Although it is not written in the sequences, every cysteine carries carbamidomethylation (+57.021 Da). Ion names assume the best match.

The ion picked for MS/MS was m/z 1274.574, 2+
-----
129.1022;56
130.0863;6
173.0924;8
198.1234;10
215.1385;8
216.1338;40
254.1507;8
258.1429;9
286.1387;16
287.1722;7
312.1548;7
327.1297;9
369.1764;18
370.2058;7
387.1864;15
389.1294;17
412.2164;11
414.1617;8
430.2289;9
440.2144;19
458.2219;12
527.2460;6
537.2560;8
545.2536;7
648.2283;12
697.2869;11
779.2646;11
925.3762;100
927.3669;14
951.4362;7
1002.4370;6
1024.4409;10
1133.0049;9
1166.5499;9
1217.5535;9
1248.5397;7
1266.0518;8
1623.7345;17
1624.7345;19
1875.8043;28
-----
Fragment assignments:
  537.2560 y_4
  697.2869 y_5
  925.3762 y_7
  1024.4409 y_8
  1248.5397 y_10
  1875.8043 y_16
  1002.4370 y_17++
  286.1387 b_3
  387.1864 b_4
  458.2219 b_5
  545.2536 b_6
  129.1022 y_1-H2O
  130.0863 y_1-NH3
  369.1764 b_4-H2O
  440.2144 b_5-H2O
  527.2460 b_6-H2O
  258.1429 a_3
  430.2289 a_5
  1266.0518 precursor-NH3++
  173.0924 internal TA
  198.1234 internal SK-H2O
  215.1385 internal IT
  216.1338 internal SK
  287.1722 internal ASK
  389.1294 internal PMC
  412.2164 internal KPEG
  648.2283 internal PMCMQ
  779.2646 internal PMCMQM
Best match: DGITASKPEGTGWSHVPMCMQMK (0.90)
Mods: only the fixed ones
Molecular formula: C107H170N30O34S4
Theoretical neutral mass: 2547.1379 Da
Protein match: Fish-egg lectin isoform X1 (fel, A0ABM3F1X3)
Organism: Salmo salar

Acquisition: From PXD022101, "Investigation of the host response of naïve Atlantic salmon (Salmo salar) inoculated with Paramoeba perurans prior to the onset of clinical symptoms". The origin of the sample is Salmo salar. Recorded for this sample: material: blood serum. The digest was prepared with trypsin. Acquisition details: instrument Q Exactive, fragmentation HCD.